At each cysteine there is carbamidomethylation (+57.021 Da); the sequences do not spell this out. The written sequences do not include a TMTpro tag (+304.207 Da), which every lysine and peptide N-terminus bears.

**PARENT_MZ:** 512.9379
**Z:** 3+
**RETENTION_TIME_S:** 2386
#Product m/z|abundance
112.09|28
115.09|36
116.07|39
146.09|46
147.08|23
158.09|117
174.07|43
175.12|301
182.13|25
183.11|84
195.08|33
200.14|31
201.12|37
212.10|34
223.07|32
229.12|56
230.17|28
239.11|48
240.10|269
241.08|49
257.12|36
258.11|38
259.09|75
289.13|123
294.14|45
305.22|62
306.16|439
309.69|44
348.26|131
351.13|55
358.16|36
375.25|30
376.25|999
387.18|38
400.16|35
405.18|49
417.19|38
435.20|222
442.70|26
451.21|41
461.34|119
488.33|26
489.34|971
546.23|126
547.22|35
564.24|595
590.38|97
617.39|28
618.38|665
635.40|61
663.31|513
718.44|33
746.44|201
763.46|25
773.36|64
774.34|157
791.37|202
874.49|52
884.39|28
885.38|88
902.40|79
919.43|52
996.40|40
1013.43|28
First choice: ALEQQVEEMR
Match confidence: 99%
Could also be: none close
Modified residues: only the fixed ones; Molecular formula: C58[13C]7H110N16[15N]2O22S; Calculated monoisotopic mass: 1535.7938 Da; Error: -1.3 ppm; Share of listed intensity explained: 86%; Bond coverage: 9 of 9; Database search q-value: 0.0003; Protein match: Myosin-10 (MYH10, P35580); Species: Homo sapiens; Measured neutral mass: 1535.792 Da; Order not shown by the fragments: none
Explained peaks: 376.25 = b1; 489.34 = b2; 618.38 = b3; 564.24 = y4; 663.31 = y5; 306.16 = y2; 175.12 = y1; 240.10 = int EQ-H2O; 435.20 = y3; 791.37 = y6; 746.44 = b4; 774.34 = y6-NH3; 348.26 = a1; 546.23 = y4-H2O; 289.13 = y2-NH3; 461.34 = a2; 158.09 = y1-NH3; 590.38 = a3; 902.40 = y7-NH3; 259.09 = int EE; 773.36 = y6-H2O; 305.22 = cleaved tag; 229.12 = int VE; 874.49 = b5; 919.43 = y7; 241.08 = int EE-H2O; 451.21 = y7-H2O++; 258.11 = int EQ; 417.19 = y3-H2O; 387.18 = y6-H2O++; 201.12 = int VE-CO; 358.16 = int VEE; 257.12 = int QQ; 718.44 = a4; 112.09 = Imm-R-NH3

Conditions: Source organism: Homo sapiens. Peptides were generated by digestion with trypsin. MS/MS fragmentation: HCD.